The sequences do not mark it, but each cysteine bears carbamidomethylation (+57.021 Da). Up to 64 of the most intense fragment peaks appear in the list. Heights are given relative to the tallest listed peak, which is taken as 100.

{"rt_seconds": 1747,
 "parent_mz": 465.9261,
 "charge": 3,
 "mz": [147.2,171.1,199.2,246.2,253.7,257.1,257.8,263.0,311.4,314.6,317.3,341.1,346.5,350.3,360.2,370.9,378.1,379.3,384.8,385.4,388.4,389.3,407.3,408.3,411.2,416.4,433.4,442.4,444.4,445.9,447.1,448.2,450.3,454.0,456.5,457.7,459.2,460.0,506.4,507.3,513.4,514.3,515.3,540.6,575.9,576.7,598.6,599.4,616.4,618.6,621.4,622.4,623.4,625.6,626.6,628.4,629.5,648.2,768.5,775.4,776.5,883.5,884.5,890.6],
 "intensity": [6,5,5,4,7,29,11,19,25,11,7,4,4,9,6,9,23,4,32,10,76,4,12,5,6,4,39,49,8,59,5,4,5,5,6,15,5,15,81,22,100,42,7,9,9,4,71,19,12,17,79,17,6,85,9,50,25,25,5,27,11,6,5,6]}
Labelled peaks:
| m/z | ion |
|---|---|
| 147.2 | y1 |
| 246.2 | y2 |
| 253.7 | b5^2+ |
| 311.4 | b6^2+ |
| 314.6 | y6^2+ |
| 317.3 | y3 |
| 350.3 | b3 |
| 384.8 | b7^2+ |
| 388.4 | y7^2+ |
| 407.3 | b4 |
| 416.4 | y4 |
| 433.4 | b8-18^2+ |
| 442.4 | b8^2+ |
| 445.9 | y8^2+ |
| 460.0 | prec-18^3+ |
| 506.4 | b5 |
| 507.3 | b5 M+1 |
| 513.4 | y5 |
| 514.3 | y5 M+1 |
| 540.6 | b10^2+ |
| 575.9 | b11^2+ |
| 616.4 | b12-18^2+ |
| 621.4 | b6 |
| 622.4 | b6 M+1 |
| 625.6 | b12^2+ |
| 628.4 | y6 |
| 629.5 | y6 M+1 |
| 768.5 | b7 |
| 775.4 | y7 |
| 776.5 | y7 M+1 |
| 883.5 | b8 |
| 890.6 | y8 |
Candidate peptides:
  HVIGVDFDPVAVK: 99%
Modified residues: none
Molecular formula: C65H102N16O18
Theoretical neutral mass: 1394.7558 Da
Error: +0.5 ppm
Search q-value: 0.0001
Stretches of unproven order: H1-I3

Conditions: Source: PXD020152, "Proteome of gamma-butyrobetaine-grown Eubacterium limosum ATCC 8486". Organism of origin: Eubacterium limosum. Conditions of this sample: strain: ATCC 8486; genome: CP019962.1; material: cells; treatment: gamma-butyrobetaine as growth substrate; dose: 50 mM; medium: defined anaerobic low salt medium. Digested with trypsin. The mass spectrometer used for acquisition was Orbitrap Fusion. Fragment tolerance: 0.5 m/z.